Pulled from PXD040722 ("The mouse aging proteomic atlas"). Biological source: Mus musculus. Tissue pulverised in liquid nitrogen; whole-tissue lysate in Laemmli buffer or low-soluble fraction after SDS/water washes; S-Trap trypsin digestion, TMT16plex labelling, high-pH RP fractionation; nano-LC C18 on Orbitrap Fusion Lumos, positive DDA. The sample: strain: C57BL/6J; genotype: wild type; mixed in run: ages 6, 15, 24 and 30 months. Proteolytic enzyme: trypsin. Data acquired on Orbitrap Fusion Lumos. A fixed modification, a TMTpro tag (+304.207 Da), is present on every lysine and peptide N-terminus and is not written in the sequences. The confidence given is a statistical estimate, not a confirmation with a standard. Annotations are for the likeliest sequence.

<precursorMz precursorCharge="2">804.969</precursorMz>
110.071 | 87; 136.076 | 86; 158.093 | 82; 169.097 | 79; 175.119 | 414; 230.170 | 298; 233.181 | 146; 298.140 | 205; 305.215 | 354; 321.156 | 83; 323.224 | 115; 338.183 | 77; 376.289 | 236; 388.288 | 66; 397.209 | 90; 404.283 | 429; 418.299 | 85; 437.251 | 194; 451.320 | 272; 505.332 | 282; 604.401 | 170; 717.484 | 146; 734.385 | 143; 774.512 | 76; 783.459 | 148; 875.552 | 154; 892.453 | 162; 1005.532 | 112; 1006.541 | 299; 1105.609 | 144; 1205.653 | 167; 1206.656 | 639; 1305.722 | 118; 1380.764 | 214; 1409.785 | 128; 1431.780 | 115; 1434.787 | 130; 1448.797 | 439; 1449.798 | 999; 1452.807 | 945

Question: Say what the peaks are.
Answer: 175.12 -> y1 +R | 338.18 -> y2 +Y | 437.25 -> y3 +V | 734.39 -> y6 +PAE | 892.45 -> y8 +GT | 1005.53 -> y9 +L | 1205.65 -> y11 +TV | 404.28 -> b1 +V | 505.33 -> b2 +T | 604.40 -> b3 +V | 717.48 -> b4 +L | 774.51 -> b5 +G | 875.55 -> b6 +T | 158.09 -> y1-NH3 | 321.16 -> y2-NH3 | 376.29 -> a1 | 298.14 -> internal PAE | 397.21 -> internal PAEV | 136.08 -> immonium Y | 305.22 -> cleaved tag

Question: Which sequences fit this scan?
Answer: VTVLGTPAEVYR
Assignment confidence: firm

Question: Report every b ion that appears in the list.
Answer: b1, b2, b3, b4, b5 and b6.

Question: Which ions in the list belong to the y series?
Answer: y1, y2, y3, y6, y8, y9 and y11.